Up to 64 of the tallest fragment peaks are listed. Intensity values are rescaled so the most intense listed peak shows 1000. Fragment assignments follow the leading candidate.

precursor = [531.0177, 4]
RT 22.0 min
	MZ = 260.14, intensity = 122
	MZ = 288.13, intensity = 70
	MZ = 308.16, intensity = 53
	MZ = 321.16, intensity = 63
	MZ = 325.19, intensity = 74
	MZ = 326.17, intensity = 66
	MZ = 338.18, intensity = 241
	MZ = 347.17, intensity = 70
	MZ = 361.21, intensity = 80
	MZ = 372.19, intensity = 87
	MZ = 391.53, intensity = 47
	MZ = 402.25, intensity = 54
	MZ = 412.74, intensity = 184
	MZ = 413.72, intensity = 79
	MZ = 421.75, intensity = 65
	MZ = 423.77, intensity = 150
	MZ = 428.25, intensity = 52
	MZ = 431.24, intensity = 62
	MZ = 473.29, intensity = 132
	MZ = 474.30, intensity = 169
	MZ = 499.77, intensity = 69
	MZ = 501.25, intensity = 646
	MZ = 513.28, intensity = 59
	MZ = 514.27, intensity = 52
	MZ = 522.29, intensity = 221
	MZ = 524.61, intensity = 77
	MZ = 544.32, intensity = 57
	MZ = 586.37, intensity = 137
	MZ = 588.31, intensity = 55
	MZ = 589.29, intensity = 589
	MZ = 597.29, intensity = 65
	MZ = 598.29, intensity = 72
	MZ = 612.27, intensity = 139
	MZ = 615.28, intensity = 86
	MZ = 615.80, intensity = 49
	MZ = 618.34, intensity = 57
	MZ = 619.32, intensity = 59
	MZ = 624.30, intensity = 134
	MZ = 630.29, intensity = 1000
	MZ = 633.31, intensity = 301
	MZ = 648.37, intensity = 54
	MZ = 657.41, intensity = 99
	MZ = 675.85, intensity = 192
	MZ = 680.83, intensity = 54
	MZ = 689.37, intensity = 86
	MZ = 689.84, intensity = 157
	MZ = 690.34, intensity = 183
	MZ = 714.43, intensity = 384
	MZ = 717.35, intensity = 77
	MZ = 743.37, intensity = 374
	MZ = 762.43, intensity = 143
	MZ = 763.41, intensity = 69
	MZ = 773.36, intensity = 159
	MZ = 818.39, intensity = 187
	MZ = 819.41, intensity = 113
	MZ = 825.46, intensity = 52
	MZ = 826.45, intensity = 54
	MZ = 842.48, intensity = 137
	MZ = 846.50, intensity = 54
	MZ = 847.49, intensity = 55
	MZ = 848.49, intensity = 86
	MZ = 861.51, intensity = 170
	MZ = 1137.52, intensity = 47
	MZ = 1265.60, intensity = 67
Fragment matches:
338.18: y2
501.25: y3
630.29: y4
743.37: y5
372.19: y5(2+)
428.25: b4
1265.60: b12
633.31: b12(2+)
689.84: b13(2+)
321.16: y2-NH3
612.27: y4-H2O
624.30: b12-H2O(2+)
680.83: b13-H2O(2+)
690.34: b13(2+) iso1
Putative peptide: LKGEGKEYDSTGLLEYYR [fairly confident]
Chemical formula: C95H145N23O32
Monoisotopic mass: 2120.0426 Da
Precursor error: -0.4 ppm
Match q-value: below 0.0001
Source protein: Enolase (eno, Q1D401)
Protein's organism: Myxococcus xanthus
Order not fixed by the main ion series: L1-E4, G5-G12, Y17-R18

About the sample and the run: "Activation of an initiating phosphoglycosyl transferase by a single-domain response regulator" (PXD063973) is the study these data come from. The sample is from Myxococcus xanthus DK 1622. Recorded for this sample: strain: DK1622 background; material: cells. Proteins were cut into peptides with trypsin. Tandem mass spectra were obtained on Orbitrap Exploris 480 by means of HCD fragmentation.